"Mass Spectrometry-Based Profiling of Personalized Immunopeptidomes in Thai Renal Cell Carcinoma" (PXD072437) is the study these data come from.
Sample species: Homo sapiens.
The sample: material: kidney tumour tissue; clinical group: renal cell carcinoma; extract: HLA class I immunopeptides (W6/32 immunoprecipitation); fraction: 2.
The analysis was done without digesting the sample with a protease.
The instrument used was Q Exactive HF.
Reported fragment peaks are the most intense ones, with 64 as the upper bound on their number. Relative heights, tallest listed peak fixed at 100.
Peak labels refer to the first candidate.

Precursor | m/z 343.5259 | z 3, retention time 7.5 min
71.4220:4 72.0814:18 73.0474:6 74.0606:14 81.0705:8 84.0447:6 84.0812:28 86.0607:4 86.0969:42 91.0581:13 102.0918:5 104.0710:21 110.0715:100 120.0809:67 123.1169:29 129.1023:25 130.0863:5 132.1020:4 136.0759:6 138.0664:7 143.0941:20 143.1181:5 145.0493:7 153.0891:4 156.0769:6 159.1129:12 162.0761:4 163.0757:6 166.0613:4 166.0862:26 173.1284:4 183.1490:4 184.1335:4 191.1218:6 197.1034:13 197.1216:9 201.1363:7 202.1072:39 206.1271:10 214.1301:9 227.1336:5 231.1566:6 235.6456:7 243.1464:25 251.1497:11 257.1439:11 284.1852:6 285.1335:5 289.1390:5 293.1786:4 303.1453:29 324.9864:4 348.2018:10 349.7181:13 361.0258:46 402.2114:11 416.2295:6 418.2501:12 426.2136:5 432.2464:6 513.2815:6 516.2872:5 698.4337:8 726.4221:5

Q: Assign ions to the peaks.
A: 166.0862 y1, 303.1453 y2, 416.2295 y3, 513.2815 y4, 257.1439 y4++, 214.1301 b2, 516.2872 b5, 726.4221 b7, 432.2464 b8++, 285.1335 y2-H2O, 197.1034 b2-NH3, 206.1271 b4-H2O++, 698.4337 a7, 348.2018 internal PLH, 84.0812 imm. K-NH3, 86.0969 imm. L/I, 110.0715 imm. H, 120.0809 imm. F

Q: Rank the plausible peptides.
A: GRKSSPLHF - 0.99

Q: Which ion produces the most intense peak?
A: The ion imm. H gives the peak at m/z 110.0715; it corresponds to the immonium ion of histidine.